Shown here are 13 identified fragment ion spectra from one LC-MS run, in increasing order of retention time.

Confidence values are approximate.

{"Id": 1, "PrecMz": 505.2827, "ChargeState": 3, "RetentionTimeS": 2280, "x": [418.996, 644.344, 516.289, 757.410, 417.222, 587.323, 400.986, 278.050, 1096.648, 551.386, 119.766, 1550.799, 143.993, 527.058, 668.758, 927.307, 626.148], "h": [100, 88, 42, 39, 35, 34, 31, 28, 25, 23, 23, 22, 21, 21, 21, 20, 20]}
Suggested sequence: LDKLTGELGAVQNR (confidence 90%)
Peak annotations:
417.222 → y3
516.289 → y4
587.323 → y5
644.344 → y6
757.410 → b7

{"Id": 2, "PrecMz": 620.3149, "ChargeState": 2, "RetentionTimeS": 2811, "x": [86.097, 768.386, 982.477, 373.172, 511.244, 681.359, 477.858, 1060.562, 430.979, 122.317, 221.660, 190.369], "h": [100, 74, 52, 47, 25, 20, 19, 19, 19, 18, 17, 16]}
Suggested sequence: SGIDVSGISNYK (confidence 90%)
Peak annotations:
511.244 → y4
681.359 → y6
768.386 → y7
982.477 → y9
373.172 → b4
86.097 → imm. L/I

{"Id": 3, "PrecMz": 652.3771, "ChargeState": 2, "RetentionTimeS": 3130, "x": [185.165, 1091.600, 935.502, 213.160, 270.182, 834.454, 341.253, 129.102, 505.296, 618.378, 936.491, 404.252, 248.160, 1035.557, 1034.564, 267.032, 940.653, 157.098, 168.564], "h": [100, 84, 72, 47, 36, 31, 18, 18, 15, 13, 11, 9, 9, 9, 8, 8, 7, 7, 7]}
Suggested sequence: LVGVTSELTGVTK (confidence 99%)
Peak annotations:
248.160 → y2
404.252 → y4
505.296 → y5
618.378 → y6
834.454 → y8
935.502 → y9
1034.564 → y10
1091.600 → y11
213.160 → b2
270.182 → b3
129.102 → y1-H2O
185.165 → a2
157.098 → internal VG

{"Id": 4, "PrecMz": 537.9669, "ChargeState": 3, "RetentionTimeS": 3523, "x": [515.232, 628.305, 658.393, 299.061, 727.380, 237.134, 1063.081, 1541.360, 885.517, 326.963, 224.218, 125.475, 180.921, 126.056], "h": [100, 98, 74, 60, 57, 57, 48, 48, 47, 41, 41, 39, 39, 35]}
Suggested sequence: HVYDIVAGVQGNLVK (confidence 90%)
Peak annotations:
658.393 → y6
885.517 → y9
237.134 → b2
515.232 → b4
628.305 → b5
727.380 → b6

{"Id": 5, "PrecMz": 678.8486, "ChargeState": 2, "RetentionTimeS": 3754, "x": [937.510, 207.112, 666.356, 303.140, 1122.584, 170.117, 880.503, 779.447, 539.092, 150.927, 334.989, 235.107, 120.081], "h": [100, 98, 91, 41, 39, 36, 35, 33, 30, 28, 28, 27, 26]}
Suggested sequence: SFGQGTISTVFGR (confidence 90%)
Peak annotations:
666.356 → y6
779.447 → y7
880.503 → y8
937.510 → y9
1122.584 → y11
235.107 → b2
207.112 → a2
120.081 → imm. F

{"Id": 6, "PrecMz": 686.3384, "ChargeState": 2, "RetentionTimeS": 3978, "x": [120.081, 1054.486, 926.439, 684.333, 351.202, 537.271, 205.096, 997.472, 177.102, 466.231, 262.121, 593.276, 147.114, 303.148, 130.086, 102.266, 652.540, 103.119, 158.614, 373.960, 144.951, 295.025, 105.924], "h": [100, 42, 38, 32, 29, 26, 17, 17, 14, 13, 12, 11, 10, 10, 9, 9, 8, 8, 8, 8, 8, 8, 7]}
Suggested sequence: LGFGANQFADGFK (confidence 99%)
Peak annotations:
147.114 → y1
351.202 → y3
466.231 → y4
537.271 → y5
684.333 → y6
926.439 → y8
997.472 → y9
1054.486 → y10
130.086 → y1-NH3
177.102 → internal GF-CO
205.096 → internal GF
262.121 → internal GFG
120.081 → imm. F

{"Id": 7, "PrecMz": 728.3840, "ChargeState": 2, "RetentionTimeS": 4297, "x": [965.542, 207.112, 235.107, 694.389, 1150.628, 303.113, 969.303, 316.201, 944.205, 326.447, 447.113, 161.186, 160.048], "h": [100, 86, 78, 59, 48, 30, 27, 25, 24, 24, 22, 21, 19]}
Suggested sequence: SFAGQGTITTLFGR (confidence 90%)
Peak annotations:
694.389 → y6
965.542 → y9
1150.628 → y11
235.107 → b2
207.112 → a2

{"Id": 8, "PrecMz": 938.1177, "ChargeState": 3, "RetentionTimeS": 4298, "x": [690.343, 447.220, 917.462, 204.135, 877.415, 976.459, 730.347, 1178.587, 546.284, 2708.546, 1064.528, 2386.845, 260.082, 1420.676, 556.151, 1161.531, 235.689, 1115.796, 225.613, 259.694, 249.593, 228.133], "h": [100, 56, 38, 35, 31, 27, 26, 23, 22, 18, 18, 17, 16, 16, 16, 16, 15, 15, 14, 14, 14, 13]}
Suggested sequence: DSGAGKDVFVQGSSGLENFNIGSVGADGK (confidence 90%)
Peak annotations:
204.135 → y2
447.220 → y5
546.284 → y6
690.343 → y8
917.462 → y10
1064.528 → y11
1178.587 → y12
730.347 → b8
877.415 → b9
976.459 → b10
1161.531 → b12
228.133 → internal VQ

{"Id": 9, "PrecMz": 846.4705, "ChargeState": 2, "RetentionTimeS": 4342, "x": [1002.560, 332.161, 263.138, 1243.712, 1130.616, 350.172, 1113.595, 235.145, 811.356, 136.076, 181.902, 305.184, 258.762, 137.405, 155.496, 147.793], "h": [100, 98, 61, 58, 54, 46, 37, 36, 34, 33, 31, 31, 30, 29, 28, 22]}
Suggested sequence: VYSVIQSQINAALSAK (confidence 90%)
Peak annotations:
305.184 → y3
1002.560 → y10
1130.616 → y11
1243.712 → y12
263.138 → b2
350.172 → b3
1113.595 → y11-NH3
332.161 → b3-H2O
235.145 → a2
136.076 → imm. Y

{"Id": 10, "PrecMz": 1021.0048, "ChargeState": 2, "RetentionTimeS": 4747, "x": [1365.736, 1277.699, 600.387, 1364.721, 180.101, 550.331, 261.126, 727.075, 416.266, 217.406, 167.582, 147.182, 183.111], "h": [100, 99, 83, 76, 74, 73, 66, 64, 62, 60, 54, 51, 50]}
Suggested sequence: IM[Oxidation]ETADSFGC[Carbamidomethyl]SLIIAGIAR (confidence 90%)
Peak annotations:
416.266 → y4
600.387 → y6
1277.699 → y12
1364.721 → y13
261.126 → b2

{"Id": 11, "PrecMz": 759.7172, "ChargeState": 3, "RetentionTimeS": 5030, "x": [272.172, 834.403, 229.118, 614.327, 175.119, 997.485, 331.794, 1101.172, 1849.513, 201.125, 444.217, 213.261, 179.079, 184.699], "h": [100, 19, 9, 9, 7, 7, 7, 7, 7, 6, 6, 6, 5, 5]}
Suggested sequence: IDAGGIDLVDPTLYGYAVGDPR (confidence 90%)
Peak annotations:
175.119 → y1
272.172 → y2
444.217 → y4
614.327 → y6
834.403 → y8
997.485 → y9
229.118 → b2
201.125 → a2

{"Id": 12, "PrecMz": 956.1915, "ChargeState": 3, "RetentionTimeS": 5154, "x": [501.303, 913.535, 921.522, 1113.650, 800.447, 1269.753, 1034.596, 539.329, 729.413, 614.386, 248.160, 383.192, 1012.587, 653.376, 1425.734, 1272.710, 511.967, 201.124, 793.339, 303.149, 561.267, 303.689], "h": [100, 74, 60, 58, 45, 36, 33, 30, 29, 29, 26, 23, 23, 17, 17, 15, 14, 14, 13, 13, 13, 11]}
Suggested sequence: RPATLPAVDIFEDTAGVTVLADLPGVTK (confidence 90%)
Peak annotations:
248.160 → y2
501.303 → y5
614.386 → y6
729.413 → y7
800.447 → y8
913.535 → y9
1113.650 → y11
539.329 → b5
921.522 → b9
1034.596 → b10
1425.734 → b13
201.124 → internal VT
383.192 → internal PAVD

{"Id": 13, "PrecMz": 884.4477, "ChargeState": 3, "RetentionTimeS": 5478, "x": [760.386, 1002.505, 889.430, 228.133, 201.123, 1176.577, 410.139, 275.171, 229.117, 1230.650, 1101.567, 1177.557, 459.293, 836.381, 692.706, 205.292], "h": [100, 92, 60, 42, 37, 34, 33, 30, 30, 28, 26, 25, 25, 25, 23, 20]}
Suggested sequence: DLVDFM[Oxidation]VSGPVFVQVLEGEDAIQK (confidence 90%)
Peak annotations:
275.171 → y2
459.293 → y4
760.386 → y7
889.430 → y8
1002.505 → y9
1101.567 → y10
229.117 → b2
836.381 → b7
1176.577 → b11
201.123 → a2
228.133 → internal VQ
410.139 → internal DFM[Oxidation]

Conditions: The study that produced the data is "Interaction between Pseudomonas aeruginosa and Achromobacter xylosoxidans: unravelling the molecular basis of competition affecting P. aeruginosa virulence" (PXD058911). Species listed for the study: Pseudomonas aeruginosa and Achromobacter xylosoxidans. The peptides come from proteins digested with trypsin. Source instrument: Q Exactive HF.